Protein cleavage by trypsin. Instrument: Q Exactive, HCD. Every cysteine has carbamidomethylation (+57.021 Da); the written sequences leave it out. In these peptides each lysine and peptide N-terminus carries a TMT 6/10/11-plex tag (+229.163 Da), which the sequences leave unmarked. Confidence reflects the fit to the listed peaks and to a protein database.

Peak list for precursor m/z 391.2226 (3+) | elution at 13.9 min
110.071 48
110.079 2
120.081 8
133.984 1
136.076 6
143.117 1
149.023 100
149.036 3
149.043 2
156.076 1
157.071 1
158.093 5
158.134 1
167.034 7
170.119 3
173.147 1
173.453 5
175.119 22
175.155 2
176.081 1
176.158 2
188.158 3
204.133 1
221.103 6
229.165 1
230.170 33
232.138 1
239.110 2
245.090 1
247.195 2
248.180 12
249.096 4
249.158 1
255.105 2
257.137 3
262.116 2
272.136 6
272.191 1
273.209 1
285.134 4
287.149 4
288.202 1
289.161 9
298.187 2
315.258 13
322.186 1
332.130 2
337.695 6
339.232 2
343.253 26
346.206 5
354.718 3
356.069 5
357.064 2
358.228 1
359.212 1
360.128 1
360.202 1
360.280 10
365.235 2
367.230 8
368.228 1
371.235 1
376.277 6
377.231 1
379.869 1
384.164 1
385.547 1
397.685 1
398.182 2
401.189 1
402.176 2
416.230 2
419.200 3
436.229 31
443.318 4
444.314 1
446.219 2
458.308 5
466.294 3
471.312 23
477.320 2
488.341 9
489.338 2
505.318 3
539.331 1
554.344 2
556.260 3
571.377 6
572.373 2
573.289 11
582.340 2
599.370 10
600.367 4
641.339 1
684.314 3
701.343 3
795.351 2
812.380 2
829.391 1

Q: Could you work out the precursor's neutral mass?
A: 1170.646 Da, which is the difference m/z − 1.00728 multiplied by 3.

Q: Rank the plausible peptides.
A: LQQHFNR
ID confidence: 99%
Alternative assignments: none

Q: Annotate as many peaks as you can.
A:
110.071 → imm. H
120.081 → imm. F
158.093 → y1-17
175.119 → y1
230.170 → tag ion
257.137 → int(HF-28)
262.116 → int(FN)
272.136 → y2-17
285.134 → int(HF)
287.149 → y4^2
289.161 → y2
315.258 → a1
343.253 → b1
360.202 → b4-17^2
385.547 → p-17^3
419.200 → y3-17
436.229 → y3
443.318 → a2
471.312 → b2
556.260 → y4-17
571.377 → a3
573.289 → y4
582.340 → b3-17
599.370 → b3
684.314 → y5-17
701.343 → y5
812.380 → y6-17

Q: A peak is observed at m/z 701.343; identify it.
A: The m/z 701.343 peak is y5, meaning the last 5 residues (QHFNR), charge 1+.

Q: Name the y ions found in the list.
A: y1, y2, y3, y4 and y5.